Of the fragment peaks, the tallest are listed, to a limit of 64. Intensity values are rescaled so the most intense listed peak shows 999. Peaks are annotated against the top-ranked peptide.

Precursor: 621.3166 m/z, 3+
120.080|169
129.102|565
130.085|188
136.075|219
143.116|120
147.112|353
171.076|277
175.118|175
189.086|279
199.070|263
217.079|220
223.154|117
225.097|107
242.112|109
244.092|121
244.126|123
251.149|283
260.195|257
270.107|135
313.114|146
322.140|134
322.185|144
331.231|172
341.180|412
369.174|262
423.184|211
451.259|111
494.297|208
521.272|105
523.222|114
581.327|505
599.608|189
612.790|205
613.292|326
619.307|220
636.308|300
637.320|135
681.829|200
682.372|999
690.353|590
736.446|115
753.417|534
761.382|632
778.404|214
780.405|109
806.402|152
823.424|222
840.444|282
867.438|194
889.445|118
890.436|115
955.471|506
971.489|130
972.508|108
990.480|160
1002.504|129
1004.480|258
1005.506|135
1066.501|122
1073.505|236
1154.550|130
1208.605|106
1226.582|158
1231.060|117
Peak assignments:
- y6, 682.372
- b8-H2O, 761.382
- b7-H2O, 690.353
- y1-H2O, 129.102
- y7, 753.417
- y9, 955.471
- y5, 581.327
- y1, 147.112
- y12²⁺, 613.292
- int(LH), 251.149
- y8, 840.444
- a2, 189.086
- b2-H2O, 199.070
- b4-H2O, 369.174
- b10-H2O, 1004.480
- y2, 260.195
- y16²⁺, 823.424
- b6-H2O, 619.307
- b2, 217.079
- immonium Y, 136.075
- int(ATSY), 423.184
- y4, 494.297
- y13²⁺, 681.829
- y1-NH3, 130.085
- y3, 331.231
- int(LHA), 322.185
- b3-H2O, 270.107
- b6, 637.320
- int(SYA), 322.140
- y11, 1154.550
- y10-NH3, 1066.501
- int(QD), 244.092
- b9-H2O, 889.445
- int(LH-CO), 223.154
- b9-NH3, 890.436
Call: ESAVLHAAQDSATSYAIK
Confidence: near certain, 99%
Modifications: none; Chemical formula: C80H128N22O29; Monoisotopic mass: 1860.9218 Da; Precursor mass error: +3.3 ppm; Share of listed intensity explained: 68%; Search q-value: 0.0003; Protein match: Serine/threonine-protein kinase RIO3 (riok-3, P34649); Protein positions: 258-275

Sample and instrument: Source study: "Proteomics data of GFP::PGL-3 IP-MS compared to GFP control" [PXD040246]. The biological source of the sample is Caenorhabditis elegans. The sample: material: embryos; treatment: heat stress (26 °C); extract: GFP-Trap immunoprecipitation. Digestion protease: trypsin. Instrument and fragmentation method: Orbitrap Exploris 480, HCD.